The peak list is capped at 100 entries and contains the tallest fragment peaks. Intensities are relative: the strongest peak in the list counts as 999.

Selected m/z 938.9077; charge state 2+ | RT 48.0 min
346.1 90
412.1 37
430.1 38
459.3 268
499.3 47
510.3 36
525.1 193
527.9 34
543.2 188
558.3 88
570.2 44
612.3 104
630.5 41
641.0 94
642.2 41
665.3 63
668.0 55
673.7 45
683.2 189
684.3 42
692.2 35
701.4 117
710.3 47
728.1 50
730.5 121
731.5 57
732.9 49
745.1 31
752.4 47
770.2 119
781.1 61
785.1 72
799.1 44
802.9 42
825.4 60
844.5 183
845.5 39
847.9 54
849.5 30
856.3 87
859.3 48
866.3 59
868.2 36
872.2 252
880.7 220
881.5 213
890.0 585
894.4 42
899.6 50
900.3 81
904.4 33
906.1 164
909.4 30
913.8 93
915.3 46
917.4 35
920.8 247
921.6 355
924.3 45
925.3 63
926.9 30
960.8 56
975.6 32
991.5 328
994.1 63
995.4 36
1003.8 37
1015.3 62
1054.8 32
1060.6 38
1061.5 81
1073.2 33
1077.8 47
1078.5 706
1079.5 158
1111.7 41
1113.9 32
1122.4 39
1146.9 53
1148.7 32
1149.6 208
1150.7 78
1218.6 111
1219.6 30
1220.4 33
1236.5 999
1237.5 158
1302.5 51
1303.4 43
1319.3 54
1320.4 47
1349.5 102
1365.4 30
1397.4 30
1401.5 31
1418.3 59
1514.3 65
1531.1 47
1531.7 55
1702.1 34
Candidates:
  SSS[Phospho]DALSASFNGDVLGNR | 65%
  SS[Phospho]SDALSASFNGDVLGNR | 20%
  S[Phospho]SSDALSASFNGDVLGNR | 10%
Taxon: Mus musculus
Interpreted peaks for the first candidate: 346.1 y3, 459.3 y4, 558.3 y5, 730.5 y7, 844.5 y8, 991.5 y9, 1078.5 y10, 1149.6 y11, 1236.5 y12, 1349.5 y13, 641.0 b6, 799.1 b8, 1319.3 b13, 1531.7 b15, 1060.6 y10-18, 1061.5 y10-17, 1218.6 y12-18, 430.1 b5-98, 543.2 b6-98, 710.3 b7-18, 701.4 b8-98, 868.2 b9-18, 1015.3 b10-18, 1302.5 b13-17, 1401.5 b14-17, 890.0 precursor-98(2+), 642.2 b6 13C, 731.5 y7 13C, 845.5 y8 13C, 1079.5 y10 13C, 1150.7 y11 13C, 1237.5 y12 13C, 1303.4 b13-17 13C

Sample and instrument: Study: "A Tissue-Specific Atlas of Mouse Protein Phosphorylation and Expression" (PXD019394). Organism: Mus musculus. Sample conditions: run type: fraction series; material: testis; extract: phosphopeptides, SCX-IMAC enrichment; fraction: 3. The proteins underwent trypsin digestion. Instrument and fragmentation method: LTQ Orbitrap, CID. Expect fragment mass errors of up to 0.5 m/z.